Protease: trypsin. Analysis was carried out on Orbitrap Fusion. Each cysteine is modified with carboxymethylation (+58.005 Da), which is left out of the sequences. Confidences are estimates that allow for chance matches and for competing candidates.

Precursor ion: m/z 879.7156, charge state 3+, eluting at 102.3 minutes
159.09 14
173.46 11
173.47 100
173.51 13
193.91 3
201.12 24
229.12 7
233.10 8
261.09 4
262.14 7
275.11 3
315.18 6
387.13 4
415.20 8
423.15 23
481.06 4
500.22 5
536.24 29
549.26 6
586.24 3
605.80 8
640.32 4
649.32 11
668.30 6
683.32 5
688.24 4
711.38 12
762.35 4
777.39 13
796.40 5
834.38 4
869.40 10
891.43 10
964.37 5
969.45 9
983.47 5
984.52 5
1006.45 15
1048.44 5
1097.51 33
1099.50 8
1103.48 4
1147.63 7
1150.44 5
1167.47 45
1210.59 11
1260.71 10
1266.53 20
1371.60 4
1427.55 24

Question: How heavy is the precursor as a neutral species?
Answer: The value is 2636.125 Da, the product of (m/z − 1.00728) and 3.

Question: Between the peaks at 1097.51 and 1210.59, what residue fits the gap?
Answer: The peaks are 113.08 apart, matching leucine or isoleucine (L/I) with residue mass 113.08.

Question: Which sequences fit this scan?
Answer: {"DIWKPAPCQICVCDNGAILCDK": "very strong"}

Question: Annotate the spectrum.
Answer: y2 at 262.14 | y3 at 423.15 | y4 at 536.24 | y5 at 649.32 | y7 at 777.39 | y8 at 891.43 | y9 at 1006.45 | y10 at 1167.47 | y11 at 1266.53 | y12 at 1427.55 | b2 at 229.12 | b3 at 415.20 | b6 at 711.38 | b8 at 969.45 | b9 at 1097.51 | b9(2+) at 549.26 | b10 at 1210.59 | b10(2+) at 605.80 | b11 at 1371.60 | y10-NH3 at 1150.44 | y19-NH3(2+) at 1103.48 | b19-NH3(2+) at 1099.50 | a2 at 201.12 | int. CV-CO at 233.10 | int. CV at 261.09 | int. IC at 275.11 | int. WK at 315.18 | int. PCQ at 387.13 | int. PCQI at 500.22 | int. PAPCQI at 668.30 | Imm-W at 159.09

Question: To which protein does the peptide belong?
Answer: Collagen type V alpha 2 chain (COL5A2, A0A8D0XNT6), residues 52 to 73; number of other genes with the same peptide: 11.

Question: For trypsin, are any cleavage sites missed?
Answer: It has none.